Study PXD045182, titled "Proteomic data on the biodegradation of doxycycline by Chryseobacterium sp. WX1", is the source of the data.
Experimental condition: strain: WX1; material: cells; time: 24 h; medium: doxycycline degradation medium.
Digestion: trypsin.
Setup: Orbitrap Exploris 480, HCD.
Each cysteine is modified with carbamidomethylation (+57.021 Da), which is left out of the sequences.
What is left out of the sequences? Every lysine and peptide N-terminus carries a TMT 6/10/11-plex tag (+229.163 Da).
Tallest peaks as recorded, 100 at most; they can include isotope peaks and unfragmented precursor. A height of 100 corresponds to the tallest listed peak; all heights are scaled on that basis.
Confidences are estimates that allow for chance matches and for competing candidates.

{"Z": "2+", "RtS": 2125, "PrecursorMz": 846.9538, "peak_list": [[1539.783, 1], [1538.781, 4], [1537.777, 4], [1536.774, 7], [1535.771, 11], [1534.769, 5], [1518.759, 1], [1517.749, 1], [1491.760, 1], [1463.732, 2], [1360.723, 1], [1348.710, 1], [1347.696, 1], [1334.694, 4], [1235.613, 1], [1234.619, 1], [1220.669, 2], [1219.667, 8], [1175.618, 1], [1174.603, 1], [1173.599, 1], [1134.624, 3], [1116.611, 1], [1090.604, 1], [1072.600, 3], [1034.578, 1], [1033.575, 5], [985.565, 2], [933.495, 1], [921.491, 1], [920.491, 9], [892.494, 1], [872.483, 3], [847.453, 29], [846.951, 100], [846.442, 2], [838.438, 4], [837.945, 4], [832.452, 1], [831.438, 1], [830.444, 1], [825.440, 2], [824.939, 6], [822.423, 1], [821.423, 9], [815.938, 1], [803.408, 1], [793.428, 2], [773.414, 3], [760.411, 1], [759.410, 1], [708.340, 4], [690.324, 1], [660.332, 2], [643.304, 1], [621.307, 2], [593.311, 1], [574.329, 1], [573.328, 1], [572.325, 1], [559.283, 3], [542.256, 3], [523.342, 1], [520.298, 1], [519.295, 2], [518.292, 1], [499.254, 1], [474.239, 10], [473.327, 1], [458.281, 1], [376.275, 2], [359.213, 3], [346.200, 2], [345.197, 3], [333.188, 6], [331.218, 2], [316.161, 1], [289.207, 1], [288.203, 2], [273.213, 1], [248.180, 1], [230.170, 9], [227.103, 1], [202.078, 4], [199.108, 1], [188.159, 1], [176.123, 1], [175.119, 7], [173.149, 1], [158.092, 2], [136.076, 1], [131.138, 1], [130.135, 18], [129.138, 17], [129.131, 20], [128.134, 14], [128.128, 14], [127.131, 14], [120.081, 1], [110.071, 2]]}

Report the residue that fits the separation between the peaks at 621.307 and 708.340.
Gap: 87.033 | Match: serine (S) | Residue mass: 87.032

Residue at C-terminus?
Residue: arginine (R).

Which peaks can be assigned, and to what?
175.119 [y1 +R], 333.188 [y3 +GT], 559.283 [y5 +PE], 660.332 [y6 +T], 773.414 [y7 +I], 872.483 [y8 +V], 985.565 [y9 +L], 1072.600 [y10 +S], 1219.667 [y11 +F], 1334.694 [y12 +D], 359.213 [b1 +E], 474.239 [b2 +D], 621.307 [b3 +F], 708.340 [b4 +S], 821.423 [b5 +L], 920.491 [b6 +V], 1033.575 [b7 +I], 1134.624 [b8 +T], 1360.723 [b10 +PE], 158.092 [y1-NH3], 316.161 [y3-NH3], 542.256 [y5-NH3], 643.304 [y6-NH3], 690.324 [b4-H2O], 803.408 [b5-H2O], 1116.611 [b8-H2O], 331.218 [a1], 593.311 [a3], 793.428 [a5], 892.494 [a6], 837.945 [p-H2O++], 846.951 [p++], 199.108 [int(TP)], 227.103 [int(PE)], 120.081 [immonium F], 230.170 [intact tag], 127.131 [reporter], 128.128 [reporter], 128.134 [reporter], 129.131 [reporter], 129.138 [reporter], 130.135 [reporter], 131.138 [reporter], 176.123 [y1 M+1], 822.423 [b5 M+1], 847.453 [p++ M+1], 921.491 [b6 M+1], 1034.578 [b7 M+1], 1220.669 [y11 M+1]

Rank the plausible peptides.
EDFSLVITPEGTR
Probability correct: 99%

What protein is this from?
Glycerol acyltransferase (AOB46_04295, A0A0N0ZXU5, Chryseobacterium indologenes), residues 100 to 112 (not unique: other genes encoding it, 2).

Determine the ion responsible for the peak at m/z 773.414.
m/z 773.414 is y7: the last 7 residues (ITPEGTR), charge 1+.

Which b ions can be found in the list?
b1, b2, b3, b4, b5, b6, b7, b8 and b10.

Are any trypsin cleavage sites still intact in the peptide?
None were missed.